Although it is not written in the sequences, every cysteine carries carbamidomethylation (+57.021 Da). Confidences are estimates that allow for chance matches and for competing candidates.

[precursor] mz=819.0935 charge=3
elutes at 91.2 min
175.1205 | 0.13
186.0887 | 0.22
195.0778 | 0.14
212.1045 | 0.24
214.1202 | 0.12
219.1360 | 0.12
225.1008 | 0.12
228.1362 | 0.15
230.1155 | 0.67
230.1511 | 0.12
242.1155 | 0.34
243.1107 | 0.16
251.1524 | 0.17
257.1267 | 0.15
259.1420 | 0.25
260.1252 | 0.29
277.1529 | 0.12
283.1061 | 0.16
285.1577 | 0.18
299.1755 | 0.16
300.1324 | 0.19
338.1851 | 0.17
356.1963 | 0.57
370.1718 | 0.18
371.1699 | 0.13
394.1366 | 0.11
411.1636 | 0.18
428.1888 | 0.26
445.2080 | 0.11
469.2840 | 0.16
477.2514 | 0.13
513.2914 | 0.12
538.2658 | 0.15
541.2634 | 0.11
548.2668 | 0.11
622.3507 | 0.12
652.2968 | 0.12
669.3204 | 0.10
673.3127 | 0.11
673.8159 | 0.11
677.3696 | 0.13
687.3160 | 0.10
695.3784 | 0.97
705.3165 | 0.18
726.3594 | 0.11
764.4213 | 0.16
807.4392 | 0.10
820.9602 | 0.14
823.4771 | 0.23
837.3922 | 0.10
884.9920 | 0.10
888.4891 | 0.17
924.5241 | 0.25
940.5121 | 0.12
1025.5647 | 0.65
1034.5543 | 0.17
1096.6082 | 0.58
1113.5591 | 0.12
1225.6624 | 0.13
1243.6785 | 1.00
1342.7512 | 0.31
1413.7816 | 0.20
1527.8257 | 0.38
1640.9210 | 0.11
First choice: SATQGNQQINAVFATTKPEIHSL, probability 99%
Theoretical neutral mass: 2454.2503 Da; Precursor neutral mass: 2454.259 Da
Ions assigned: internal-QG 186.0887 | internal-TQ-H2O 212.1045 | y2 219.1360 | internal-HS 225.1008 | internal-IN 228.1362 | internal-TQ 230.1155 | internal-TK 230.1511 | b3-H2O 242.1155 | internal-NQ 243.1107 | internal-IH 251.1524 | internal-QQ 257.1267 | b3 260.1252 | internal-NAV 285.1577 | internal-INA 299.1755 | internal-QGN 300.1324 | y3-H2O 338.1851 | y3 356.1963 | b4-H2O 370.1718 | internal-NQQ 371.1699 | b5 445.2080 | y4 469.2840 | internal-PEIH 477.2514 | y9^2 513.2914 | y11^2 622.3507 | y6-H2O 677.3696 | b7 687.3160 | y6 695.3784 | y14^2 764.4213 | y15^2 820.9602 | y7 823.4771 | y16^2 884.9920 | y8 924.5241 | y17-NH3^2 940.5121 | y9 1025.5647 | y19^2 1034.5543 | y10 1096.6082 | y11-H2O 1225.6624 | y11 1243.6785 | y12 1342.7512 | y13 1413.7816 | y14 1527.8257 | y15 1640.9210

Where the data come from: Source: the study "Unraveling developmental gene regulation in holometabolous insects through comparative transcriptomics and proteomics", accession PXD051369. The material is from Bombyx mori. Recorded for this sample: material: whole animal; time: egg, freshly laid (white); stage: egg. The proteins had been digested by trypsin. Spectra from Orbitrap Exploris 480, fragmentation method HCD.